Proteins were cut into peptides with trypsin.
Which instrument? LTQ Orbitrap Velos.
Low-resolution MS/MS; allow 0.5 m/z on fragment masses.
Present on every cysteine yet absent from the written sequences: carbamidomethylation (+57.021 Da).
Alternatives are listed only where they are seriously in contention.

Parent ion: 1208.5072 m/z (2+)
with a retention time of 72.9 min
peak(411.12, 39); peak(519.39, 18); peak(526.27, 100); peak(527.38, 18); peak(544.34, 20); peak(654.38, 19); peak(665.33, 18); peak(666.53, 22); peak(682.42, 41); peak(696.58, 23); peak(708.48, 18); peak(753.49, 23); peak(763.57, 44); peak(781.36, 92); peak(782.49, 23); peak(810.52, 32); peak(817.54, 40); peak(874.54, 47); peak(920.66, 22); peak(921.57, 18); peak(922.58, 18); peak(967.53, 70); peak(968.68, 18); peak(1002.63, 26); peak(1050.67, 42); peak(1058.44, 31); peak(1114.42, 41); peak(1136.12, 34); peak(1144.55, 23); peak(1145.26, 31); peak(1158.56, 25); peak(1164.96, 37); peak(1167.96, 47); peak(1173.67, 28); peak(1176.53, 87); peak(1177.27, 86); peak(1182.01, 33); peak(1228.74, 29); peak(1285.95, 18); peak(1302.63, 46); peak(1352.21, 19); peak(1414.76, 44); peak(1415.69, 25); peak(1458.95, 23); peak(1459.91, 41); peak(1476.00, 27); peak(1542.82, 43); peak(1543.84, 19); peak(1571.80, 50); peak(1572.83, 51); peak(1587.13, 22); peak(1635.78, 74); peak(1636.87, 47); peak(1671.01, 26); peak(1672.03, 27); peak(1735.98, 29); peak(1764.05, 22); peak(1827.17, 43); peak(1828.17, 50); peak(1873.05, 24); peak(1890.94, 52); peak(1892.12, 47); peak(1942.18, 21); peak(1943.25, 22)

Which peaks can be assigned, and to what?
y4 = 544.34, y6 = 817.54, y7 = 874.54, y8 = 1002.63, y10 = 1302.63, y12 = 1635.78, y15 = 1890.94, b4 = 411.12, b5 = 526.27, b7 = 682.42, b8 = 781.36, b9 = 967.53, b10 = 1114.42, b11 = 1228.74, b12 = 1414.76, b13 = 1542.82, a7 = 654.38, a8 = 753.49, b16 or y15-H2O = 1873.05, b5 iso1 = 527.38, b8 iso1 = 782.49, b9 iso1 = 968.68, b12 iso1 = 1415.69, b13 iso1 = 1543.84, y12 iso1 = 1636.87, y15 iso1 = 1892.12

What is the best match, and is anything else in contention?
HGTDDGVVWM(ox)NWQGSWYSM(ox)K
Match confidence: 0.98

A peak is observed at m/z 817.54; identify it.
For m/z 817.54, the assignment is y6: the last 6 residues (SWYSMK), charge 1+.

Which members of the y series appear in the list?
y4, y6, y7, y8, y10, y12 and y15.